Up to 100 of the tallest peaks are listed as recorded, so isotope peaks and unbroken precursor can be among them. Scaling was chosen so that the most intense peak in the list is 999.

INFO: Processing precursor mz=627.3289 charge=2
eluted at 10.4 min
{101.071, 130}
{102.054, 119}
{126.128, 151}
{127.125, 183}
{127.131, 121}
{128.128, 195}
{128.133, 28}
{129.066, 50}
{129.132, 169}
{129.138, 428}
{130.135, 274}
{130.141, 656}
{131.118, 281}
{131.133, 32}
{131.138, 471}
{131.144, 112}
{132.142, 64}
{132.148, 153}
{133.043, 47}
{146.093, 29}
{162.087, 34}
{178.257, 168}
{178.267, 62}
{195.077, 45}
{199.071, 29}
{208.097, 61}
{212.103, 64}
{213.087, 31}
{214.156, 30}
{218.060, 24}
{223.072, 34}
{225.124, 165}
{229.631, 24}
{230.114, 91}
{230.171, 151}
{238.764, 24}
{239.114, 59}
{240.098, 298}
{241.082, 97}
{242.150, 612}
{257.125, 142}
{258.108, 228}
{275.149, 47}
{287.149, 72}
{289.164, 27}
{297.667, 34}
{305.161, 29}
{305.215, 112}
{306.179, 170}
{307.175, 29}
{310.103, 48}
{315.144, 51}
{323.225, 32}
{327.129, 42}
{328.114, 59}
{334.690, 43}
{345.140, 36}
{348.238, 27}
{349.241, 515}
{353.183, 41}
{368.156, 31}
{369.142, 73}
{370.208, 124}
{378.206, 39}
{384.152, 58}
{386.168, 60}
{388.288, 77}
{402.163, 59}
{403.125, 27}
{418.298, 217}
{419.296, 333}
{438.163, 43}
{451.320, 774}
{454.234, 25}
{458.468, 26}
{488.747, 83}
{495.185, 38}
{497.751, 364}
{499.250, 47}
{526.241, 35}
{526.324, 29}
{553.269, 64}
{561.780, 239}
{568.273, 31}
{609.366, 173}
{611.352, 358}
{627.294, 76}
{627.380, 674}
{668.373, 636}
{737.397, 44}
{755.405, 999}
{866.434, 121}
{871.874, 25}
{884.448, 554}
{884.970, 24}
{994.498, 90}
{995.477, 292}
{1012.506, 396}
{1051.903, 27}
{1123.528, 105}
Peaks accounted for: immonium Q 101.071 | immonium E 102.054 | reporter ion 126.128 | reporter ion 127.125 | reporter ion 127.131 | reporter ion 128.128 | reporter ion 128.133 | reporter ion 129.132 | reporter ion 129.138 | reporter ion 130.135 | reporter ion 130.141 | reporter ion 131.133 | reporter ion 131.138 | reporter ion 131.144 | reporter ion 132.142 | reporter ion 132.148 | immonium C(cam) 133.043 | a2 214.156 | internal GC(cam) 218.060 | b2-NH3 225.124 | internal QE-CO 230.114 | internal QE-H2O 240.098 | b2 242.150 | internal QQ 257.125 | internal QE 258.108 | cleaved tag 305.215 | internal QES-H2O 327.129 | internal QES 345.140 | b3-NH3 353.183 | internal QQE-H2O 368.156 | b3 370.208 | y4^2 378.206 | internal QQE 386.168 | internal QESG 402.163 | y1 451.320 | y6-H2O^2 497.751 | b4 499.250 | y7-H2O^2 561.780 | b5-H2O 568.273 | y2 611.352 | y3 668.373 | y4-H2O 737.397 | y4 755.405 | y5-H2O 866.434 | y5 884.448 | y6-H2O 994.498 | y6-NH3 995.477 | y6 1012.506 | y7-NH3 1123.528
Rank 1: IQQESGC(cam)K(tmtpro) (confidence 99%)
Elemental formula: C45[13C]7H89N13[15N]2O18S; Monoisotopic mass: 1252.6406 Da; Error: +2.1 ppm; Matched intensity: 70%; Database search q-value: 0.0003; Protein's organism: Mus musculus; Measured neutral mass: 1252.643 Da; Residues whose order the peaks leave open: I1-Q2

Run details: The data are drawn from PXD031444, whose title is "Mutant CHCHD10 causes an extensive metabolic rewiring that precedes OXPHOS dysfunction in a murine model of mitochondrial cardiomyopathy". Species: Mus musculus. Sample details: material: heart. The proteins underwent trypsin digestion. These are HCD spectra acquired on Orbitrap Fusion Lumos.